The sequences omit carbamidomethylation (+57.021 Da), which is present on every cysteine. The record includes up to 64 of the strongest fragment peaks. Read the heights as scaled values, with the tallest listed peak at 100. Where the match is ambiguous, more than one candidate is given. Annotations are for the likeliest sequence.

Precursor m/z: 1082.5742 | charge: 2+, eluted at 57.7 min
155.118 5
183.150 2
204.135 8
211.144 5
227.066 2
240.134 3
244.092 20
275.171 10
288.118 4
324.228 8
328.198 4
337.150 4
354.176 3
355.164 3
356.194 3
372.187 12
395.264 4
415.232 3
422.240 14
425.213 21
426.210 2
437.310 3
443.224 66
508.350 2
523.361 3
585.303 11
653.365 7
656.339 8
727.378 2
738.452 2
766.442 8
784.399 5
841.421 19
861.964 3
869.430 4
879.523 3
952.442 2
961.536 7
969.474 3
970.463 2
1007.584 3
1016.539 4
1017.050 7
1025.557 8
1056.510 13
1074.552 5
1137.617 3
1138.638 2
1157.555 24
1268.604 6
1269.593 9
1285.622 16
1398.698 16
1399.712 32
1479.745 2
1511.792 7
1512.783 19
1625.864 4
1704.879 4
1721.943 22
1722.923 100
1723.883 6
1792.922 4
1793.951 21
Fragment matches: y2 +GK (204.14), y3 +A (275.17), y4 +F (422.24), y5 +Y (585.30), y6 +A (656.34), y7 +A (727.38), y8 +G (784.40), y9 +G (841.42), y10 +Q (969.47), y11 +S (1056.51), y12 +T (1157.56), y13 +Q (1285.62), y14 +L (1398.70), y15 +I (1511.79), b2 +DQ (244.09), b3 +K (372.19), b4 +A (443.22), b6 +PI (653.37), b7 +I (766.44), b8 +L (879.52), b9 +Q (1007.58), y10-17 (952.44), y13-17 (1268.60), y17-17 (1704.88), y20-17(2+) (1016.54), b2-17 (227.07), b3-18 (354.18), b3-17 (355.16), b4-18 (425.21), a4 (415.23), a7 (738.45), int(PI-28) (183.15), int(PI) (211.14), int(PII) (324.23), int(QKA) (328.20), int(APII) (395.26), int(PIIL) (437.31), y20-17(2+)+i (1017.05)
Putative peptide: DQKAPIILQTSQGGAAYFAGK
Confidence in the match: 0.99
Modified residues: none
Mass error: +0.7 ppm
Intensity explained: 56%
Backbone bonds with an ion: 17 of 20
From protein: Fructose-bisphosphate aldolase (SMACR_08213, A0A8S8ZDL3)
Protein positions: 53-73

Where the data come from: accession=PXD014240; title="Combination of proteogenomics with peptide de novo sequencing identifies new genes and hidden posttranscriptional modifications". The sample originates from Sordaria macrospora. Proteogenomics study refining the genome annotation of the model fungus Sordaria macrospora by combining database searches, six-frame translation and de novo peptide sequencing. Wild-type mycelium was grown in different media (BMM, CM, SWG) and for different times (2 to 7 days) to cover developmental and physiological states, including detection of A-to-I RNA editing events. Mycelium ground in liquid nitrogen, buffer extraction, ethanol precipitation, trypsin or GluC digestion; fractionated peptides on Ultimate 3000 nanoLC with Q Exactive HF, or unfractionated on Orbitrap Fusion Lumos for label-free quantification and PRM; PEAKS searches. Sample conditions: strain: R19027 (wild type); genotype: wild type; genome: PRJNA391581; material: mycelium; time: 7 days; medium: BMM liquid medium; method: trypsin digestion, pH 8. Proteins were cut into peptides with trypsin.